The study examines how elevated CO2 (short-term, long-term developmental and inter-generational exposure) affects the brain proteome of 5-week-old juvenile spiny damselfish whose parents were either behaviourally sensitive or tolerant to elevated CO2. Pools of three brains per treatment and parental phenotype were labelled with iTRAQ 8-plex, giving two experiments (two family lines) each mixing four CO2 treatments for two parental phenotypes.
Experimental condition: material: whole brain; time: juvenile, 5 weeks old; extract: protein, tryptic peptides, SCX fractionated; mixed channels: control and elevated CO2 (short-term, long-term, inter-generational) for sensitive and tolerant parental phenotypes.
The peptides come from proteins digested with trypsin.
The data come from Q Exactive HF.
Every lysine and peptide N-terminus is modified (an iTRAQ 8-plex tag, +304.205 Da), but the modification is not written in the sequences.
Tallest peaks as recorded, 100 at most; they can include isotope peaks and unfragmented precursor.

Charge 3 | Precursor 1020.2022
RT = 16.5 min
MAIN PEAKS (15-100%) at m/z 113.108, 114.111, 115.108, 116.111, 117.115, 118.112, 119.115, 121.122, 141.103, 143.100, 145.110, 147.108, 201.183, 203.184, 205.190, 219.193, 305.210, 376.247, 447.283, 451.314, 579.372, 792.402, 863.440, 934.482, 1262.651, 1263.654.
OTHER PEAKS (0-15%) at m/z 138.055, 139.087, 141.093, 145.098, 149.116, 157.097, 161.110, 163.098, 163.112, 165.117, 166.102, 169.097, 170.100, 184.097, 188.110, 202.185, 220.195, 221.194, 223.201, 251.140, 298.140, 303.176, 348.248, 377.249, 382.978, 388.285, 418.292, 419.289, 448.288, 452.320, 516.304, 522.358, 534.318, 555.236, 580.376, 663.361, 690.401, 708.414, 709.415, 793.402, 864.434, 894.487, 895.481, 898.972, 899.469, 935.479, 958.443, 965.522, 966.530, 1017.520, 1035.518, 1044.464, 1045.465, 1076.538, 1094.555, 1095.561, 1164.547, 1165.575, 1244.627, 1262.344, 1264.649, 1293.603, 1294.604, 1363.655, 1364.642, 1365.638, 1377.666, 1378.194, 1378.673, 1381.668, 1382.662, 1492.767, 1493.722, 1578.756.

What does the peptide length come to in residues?
It has 22 residues.

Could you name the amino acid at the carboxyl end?
Residue: lysine (K).

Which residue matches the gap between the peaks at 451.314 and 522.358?
The residue matching the gap of 71.044 is alanine (A), residue mass 71.037.

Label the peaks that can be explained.
451.314 y1 +K; 522.358 y2 +A; 579.372 y3 +G; 708.414 y4 +E; 894.487 y6 +GE; 965.522 y7 +A; 1094.555 y8 +E; 1165.575 y9 +A; 1262.651 y10 +P; 376.247 b1 +A; 447.283 b2 +A; 534.318 b3 +S; 663.361 b4 +E; 792.402 b5 +E; 863.440 b6 +A; 934.482 b7 +A; 1035.518 b8 +T; 1164.547 b9 +E; 1293.603 b10 +E; 1364.642 b11 +A; 898.972 b12++ +K; 690.401 y4-H2O; 1076.538 y8-H2O; 1244.627 y10-H2O; 516.304 b3-H2O; 1017.520 b8-H2O; 348.248 a1; 419.289 a2; 141.103 int. PA-CO; 169.097 int. PA; 298.140 int. PAE; 555.236 int. PAEAGE; 305.210 cleaved tag; 113.108 reporter; 114.111 reporter; 115.108 reporter; 116.111 reporter; 117.115 reporter; 118.112 reporter; 119.115 reporter; 121.122 reporter; 377.249 b1 isotope; 448.288 b2 isotope; 452.320 y1 isotope; 580.376 y3 isotope; 709.415 y4 isotope; 793.402 b5 isotope; 899.469 b12++ isotope; 935.479 b7 isotope; 966.530 y7 isotope; 1095.561 y8 isotope; 1263.654 y10 isotope; 1264.649 y10 2nd isotope; 1294.604 b10 isotope; 1365.638 b11 isotope

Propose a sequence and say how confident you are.
  AASEEAATEEAKPAEAGEEGAK | 0.99

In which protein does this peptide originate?
Myristoylated alanine-rich C-kinase substrate (A0A3Q1EGV6), residues 156 to 177.

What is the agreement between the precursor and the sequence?
The theoretical m/z is 1020.2030, which gives an error of -0.7 ppm.

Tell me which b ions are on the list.
b1, b2, b3, b4, b5, b6, b7, b8, b9, b10, b11 and b12.